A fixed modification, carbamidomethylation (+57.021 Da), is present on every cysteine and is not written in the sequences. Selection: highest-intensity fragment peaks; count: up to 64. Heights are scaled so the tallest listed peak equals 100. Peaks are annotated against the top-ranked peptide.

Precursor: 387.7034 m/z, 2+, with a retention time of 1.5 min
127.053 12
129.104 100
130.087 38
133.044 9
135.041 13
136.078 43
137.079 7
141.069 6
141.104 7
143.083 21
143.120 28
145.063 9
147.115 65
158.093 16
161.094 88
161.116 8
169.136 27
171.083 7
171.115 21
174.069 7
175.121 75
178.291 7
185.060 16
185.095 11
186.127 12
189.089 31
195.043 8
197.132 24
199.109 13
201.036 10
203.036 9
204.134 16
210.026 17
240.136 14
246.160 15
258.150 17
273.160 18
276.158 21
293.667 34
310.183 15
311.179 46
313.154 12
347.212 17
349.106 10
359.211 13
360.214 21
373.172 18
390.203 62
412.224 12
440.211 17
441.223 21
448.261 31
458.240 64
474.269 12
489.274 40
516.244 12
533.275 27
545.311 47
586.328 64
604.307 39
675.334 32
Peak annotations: 147.115: y1 +K, 276.158: y2 +E, 390.203: y3 +N, 489.274: y4 +V, 586.328: y5 +P, 293.667: y5++, 189.089: b2 +TS, 129.104: y1-H2O, 130.087: y1-NH3, 373.172: y3-NH3, 161.094: a2, 258.150: a3
Rank 1: TSPVNEK [98%]
Modified residues: none
Calculated mass: 773.3919 Da
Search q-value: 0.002
Source protein: Angiotensinogen (Agt, P11859)

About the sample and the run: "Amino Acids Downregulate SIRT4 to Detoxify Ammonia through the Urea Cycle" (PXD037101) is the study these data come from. Sample origin: Mus musculus. Conditions of this sample: material: liver; extract: carbamyl-lysine peptide immunoenrichment. Digested with trypsin. Setup: Orbitrap Fusion Lumos, HCD.